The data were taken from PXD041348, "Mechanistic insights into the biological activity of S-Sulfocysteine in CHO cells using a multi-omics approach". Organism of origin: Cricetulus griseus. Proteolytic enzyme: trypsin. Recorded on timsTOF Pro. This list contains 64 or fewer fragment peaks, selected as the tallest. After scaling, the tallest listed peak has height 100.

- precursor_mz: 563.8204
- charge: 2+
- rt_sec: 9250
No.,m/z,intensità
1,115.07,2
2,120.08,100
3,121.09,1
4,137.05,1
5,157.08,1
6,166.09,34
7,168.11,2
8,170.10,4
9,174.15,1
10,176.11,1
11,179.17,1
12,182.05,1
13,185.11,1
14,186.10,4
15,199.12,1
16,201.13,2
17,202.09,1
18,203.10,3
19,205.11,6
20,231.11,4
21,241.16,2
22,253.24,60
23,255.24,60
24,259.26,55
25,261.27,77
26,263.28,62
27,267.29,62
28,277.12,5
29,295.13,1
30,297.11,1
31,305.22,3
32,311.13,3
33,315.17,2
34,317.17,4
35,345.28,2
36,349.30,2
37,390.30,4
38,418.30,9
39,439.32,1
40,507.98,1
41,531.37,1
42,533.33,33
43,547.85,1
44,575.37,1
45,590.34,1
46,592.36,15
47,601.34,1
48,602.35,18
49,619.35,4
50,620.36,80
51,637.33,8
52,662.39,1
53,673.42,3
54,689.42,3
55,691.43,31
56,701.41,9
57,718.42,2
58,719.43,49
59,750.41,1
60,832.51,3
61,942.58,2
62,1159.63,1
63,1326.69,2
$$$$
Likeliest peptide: (tmtpro)-LDSVIEF
P(correct): 99%
Molecular formula: C46[13C]7H84N8[15N]2O16; Theoretical neutral mass: 1125.6242 Da; Mass error: +1.8 ppm; Share of listed intensity explained: 45%; Bond coverage: 6 of 6; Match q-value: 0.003
Annotated peaks:
166.09,y1
295.13,y2
418.30,b1
533.33,b2
620.36,b3
719.43,b4
832.51,b5
277.12,y2-H2O
602.35,b3-H2O
701.41,b4-H2O
390.30,a1
592.36,a3
691.43,a4
120.08,immonium F